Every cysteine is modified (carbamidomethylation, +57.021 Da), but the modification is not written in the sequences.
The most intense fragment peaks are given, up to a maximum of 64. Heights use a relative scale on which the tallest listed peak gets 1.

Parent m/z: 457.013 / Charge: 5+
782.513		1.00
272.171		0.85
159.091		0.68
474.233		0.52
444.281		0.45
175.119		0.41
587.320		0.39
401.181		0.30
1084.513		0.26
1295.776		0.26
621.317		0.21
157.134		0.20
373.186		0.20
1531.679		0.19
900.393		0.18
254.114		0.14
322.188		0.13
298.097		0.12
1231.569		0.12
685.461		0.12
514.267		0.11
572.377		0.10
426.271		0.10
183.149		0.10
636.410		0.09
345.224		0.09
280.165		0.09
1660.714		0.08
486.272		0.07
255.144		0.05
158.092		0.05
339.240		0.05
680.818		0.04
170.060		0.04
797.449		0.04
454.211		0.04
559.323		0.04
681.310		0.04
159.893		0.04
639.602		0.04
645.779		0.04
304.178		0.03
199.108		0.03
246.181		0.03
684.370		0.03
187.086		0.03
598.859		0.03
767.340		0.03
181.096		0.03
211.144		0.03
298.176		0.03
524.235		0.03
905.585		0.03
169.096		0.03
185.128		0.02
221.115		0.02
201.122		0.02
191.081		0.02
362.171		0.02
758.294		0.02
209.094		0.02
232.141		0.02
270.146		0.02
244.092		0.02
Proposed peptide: AIHCPRPHDFENGEYWPR
Probability correct: 99%
Molecular formula: C102H141N31O28S; Share of listed intensity explained: 39%; Backbone bonds with an ion: 9 of 17; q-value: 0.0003; Protein's organism: Homo sapiens; Precursor neutral mass: 2280.029 Da; Residues whose order the peaks leave open: A1-I2, C4-D9, N12-G13, Y15-W16
Explained peaks:
- 157.134: a2
- 158.092: y1-NH3
- 159.091: immonium W
- 175.119: y1
- 185.128: b2
- 221.115: y3-NH3^2
- 255.144: y2-NH3
- 272.171: y2
- 304.178: b3-H2O
- 322.188: b3
- 362.171: b9^3
- 454.211: b11^3
- 621.317: y4
- 680.818: b11^2
- 1084.513: b9
- 1231.569: b10
- 1531.679: b13
- 1660.714: b14

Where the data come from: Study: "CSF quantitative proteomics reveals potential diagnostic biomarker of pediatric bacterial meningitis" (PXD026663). Sample from Homo sapiens. For digestion, trypsin was used. Instrument used: Q Exactive. Note that fragments of known charge are reported as if singly charged.